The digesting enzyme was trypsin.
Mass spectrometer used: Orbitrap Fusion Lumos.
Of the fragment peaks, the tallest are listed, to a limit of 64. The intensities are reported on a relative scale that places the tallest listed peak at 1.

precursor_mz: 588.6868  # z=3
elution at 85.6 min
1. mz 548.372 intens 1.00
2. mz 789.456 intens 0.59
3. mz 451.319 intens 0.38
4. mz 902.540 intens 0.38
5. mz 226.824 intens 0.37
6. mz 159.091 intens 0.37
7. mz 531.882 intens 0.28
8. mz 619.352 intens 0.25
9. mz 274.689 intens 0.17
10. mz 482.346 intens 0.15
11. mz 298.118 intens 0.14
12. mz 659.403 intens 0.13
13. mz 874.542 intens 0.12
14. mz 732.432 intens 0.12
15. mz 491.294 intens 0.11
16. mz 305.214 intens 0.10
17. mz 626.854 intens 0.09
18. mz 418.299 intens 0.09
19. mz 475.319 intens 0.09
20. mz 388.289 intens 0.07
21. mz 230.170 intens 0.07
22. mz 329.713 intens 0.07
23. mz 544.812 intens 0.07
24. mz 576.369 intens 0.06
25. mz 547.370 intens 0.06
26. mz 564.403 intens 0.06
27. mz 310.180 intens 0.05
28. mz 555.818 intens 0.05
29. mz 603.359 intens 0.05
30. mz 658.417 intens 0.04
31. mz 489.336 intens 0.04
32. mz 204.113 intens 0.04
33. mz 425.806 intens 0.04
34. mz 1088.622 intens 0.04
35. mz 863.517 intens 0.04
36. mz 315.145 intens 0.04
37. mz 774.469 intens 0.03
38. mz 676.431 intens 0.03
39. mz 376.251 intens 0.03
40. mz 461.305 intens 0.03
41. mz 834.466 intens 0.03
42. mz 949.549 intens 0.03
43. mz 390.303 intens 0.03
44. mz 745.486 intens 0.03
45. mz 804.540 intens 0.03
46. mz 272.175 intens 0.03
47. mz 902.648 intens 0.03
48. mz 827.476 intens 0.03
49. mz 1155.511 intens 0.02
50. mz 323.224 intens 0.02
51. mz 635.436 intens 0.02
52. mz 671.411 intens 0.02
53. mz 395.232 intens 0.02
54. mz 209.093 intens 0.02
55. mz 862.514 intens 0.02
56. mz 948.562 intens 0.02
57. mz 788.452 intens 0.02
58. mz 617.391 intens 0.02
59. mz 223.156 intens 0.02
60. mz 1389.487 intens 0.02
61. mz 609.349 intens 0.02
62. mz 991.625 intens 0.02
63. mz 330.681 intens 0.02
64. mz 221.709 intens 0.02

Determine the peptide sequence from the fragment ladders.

Precursor m/z 588.6868 at 3+ works out to 1763.039 Da neutral mass.

y series, reading in from the C-terminus, initial value water plus a proton (19.018):
y1 451.319: +432.301 = K(+304.21)
y2 548.372: +97.053 = P
y3 676.431: +128.059 = Q
y4 862.514: +186.083 = W
Subtracting the last y ion from MH+: 901.53 = a stretch of undetermined residues

b series, N-terminal end first, starting from the mass of a proton (1.007):
b1 491.294: +490.287 = W with the terminal +304.21
b2 619.352: +128.058 = Q
b3 732.432: +113.080 = L/I
b4 789.456: +57.024 = G
b5 902.540: +113.084 = L/I
b6 1088.622: +186.082 = W
Going from the last b ion to the whole peptide (MH+ minus water): 657.41 = a stretch of undetermined residues

The peptide comes out as [+304.2071]-WQLGLWQPK[+304.2071], calculated mass 1763.038 Da. The mass differences alone cannot distinguish L from I.

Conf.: firm
Assignments: 451.32: y(1); 548.37: y(2); 274.69: y(2)^2+; 676.43: y(3); 862.51: y(4); 491.29: b(1); 619.35: b(2); 732.43: b(3); 789.46: b(4); 902.54: b(5); 1088.62: b(6); 658.42: y(3)-H2O; 659.40: y(3)-NH3; 874.54: a(5); 315.15: int(WQ); 159.09: imm. W; 305.21: intact tag